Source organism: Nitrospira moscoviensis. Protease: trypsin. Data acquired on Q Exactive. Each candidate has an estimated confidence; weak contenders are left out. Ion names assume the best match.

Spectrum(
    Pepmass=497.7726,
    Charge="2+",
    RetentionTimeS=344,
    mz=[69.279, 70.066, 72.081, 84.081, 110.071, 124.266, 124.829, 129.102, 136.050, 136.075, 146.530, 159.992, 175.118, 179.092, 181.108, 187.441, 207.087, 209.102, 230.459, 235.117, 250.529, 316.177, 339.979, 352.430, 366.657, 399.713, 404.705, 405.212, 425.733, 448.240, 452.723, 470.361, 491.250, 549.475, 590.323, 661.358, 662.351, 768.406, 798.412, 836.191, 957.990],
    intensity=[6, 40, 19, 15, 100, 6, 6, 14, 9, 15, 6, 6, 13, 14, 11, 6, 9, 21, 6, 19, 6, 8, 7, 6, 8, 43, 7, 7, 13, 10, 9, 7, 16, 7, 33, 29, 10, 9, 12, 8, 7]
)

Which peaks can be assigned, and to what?
m/z 175.118: y1 +R
m/z 491.250: y5
m/z 590.323: y6 +V
m/z 661.358: y7 +A
m/z 798.412: y8 +H
m/z 399.713: y8(2+)
m/z 448.240: y9(2+) +P
m/z 316.177: b3-H2O
m/z 181.108: HA-CO internal
m/z 209.102: HA internal
m/z 235.117: PH internal
m/z 70.066: imm(P)
m/z 72.081: imm(V)
m/z 110.071: imm(H)

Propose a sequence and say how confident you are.
VPHAVATSGR, very high

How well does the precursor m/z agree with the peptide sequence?
The mass error is -5.0 ppm, as the calculated m/z is 497.7751.

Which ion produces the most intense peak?
The ion at m/z 110.071 is imm(H), corresponding to the immonium ion of histidine.